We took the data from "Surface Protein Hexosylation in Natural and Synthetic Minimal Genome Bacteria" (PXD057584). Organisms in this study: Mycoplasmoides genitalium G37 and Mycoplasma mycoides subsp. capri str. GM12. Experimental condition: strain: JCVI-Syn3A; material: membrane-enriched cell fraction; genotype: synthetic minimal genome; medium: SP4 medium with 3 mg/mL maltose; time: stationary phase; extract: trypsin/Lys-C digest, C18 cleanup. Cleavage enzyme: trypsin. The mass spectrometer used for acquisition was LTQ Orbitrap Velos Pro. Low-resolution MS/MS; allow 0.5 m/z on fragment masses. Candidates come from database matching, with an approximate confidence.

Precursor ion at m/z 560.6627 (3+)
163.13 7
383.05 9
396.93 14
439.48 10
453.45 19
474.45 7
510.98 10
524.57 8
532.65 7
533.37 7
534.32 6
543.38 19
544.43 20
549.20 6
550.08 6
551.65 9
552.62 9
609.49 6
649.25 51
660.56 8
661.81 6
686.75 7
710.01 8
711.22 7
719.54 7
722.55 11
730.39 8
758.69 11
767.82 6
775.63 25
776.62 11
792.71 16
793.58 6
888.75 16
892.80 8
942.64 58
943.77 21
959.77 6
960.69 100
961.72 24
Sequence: FPLHSPIIDSVTLIK, high, 99%
Modified residues: none
Precursor error: +0.3 ppm
Neutral mass: 1678.966 Da
Termini: one end was not made by the enzyme
Ions assigned: 396.93 is b7++ | 453.45 is b8++ | 474.45 is y4 | 510.98 is b9++ | 550.08 is y10++ | 660.56 is y6 | 775.63 is y7 | 776.62 is y7 13C | 792.71 is b7 | 793.58 is b7 13C | 888.75 is y8